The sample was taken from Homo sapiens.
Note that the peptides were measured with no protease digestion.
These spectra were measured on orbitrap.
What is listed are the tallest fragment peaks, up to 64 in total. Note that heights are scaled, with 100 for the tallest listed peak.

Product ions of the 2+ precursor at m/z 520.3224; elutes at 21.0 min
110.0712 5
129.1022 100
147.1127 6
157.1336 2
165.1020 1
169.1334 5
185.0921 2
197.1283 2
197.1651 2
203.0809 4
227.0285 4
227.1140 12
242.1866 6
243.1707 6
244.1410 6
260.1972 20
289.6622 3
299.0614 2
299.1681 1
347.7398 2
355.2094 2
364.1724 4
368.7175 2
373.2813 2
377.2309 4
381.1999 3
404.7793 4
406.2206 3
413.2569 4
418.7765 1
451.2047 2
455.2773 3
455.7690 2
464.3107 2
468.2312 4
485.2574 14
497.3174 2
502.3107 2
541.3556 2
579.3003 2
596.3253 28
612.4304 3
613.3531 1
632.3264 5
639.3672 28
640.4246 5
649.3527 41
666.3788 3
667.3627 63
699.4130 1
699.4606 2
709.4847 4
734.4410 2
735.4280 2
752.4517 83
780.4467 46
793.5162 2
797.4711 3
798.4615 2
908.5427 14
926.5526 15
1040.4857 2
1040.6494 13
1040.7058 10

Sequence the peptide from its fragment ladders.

With m/z 520.3224 and charge 2+, the precursor has a neutral mass of 1038.630 Da.

Start at 1.007 (a proton) and follow the b series from the N-terminus:
b2 244.1410: +243.1337 = a gap that may be D + K, or R + S (this step gives no order)
b3 381.1999: +137.0589 = H
b4 468.2312: +87.0313 = S
b5 596.3253: +128.0941 = K
b6 667.3627: +71.0374 = A
b7 780.4467: +113.0840 = L/I
b8 908.5427: +128.0960 = K
How far from the last b ion to MH+ minus water? 113.08 = L/I

What the steps support is {243.1337}HSKALKL; they leave the rest open. L stands for leucine or isoleucine, which have the same mass.

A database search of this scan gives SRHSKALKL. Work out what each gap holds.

243.1337: SR, 243.133 by calculation
The whole peptide comes to 1038.630 Da, against 1038.630 measured.

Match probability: 99%
Explained peaks:
y2 260.1972
y3 373.2813
b2 244.1410
b3 381.1999
b4 468.2312
b5 596.3253
b6 667.3627
b7 780.4467
b8 908.5427
y2-H2O 242.1866
y2-NH3 243.1707
b2-NH3 227.1140
b3-NH3 364.1724
b4-NH3 451.2047
b5-NH3 579.3003
b5-H2O(2+) 289.6622
b6-H2O 649.3527
a6 639.3672
a7 752.4517
H immonium 110.0712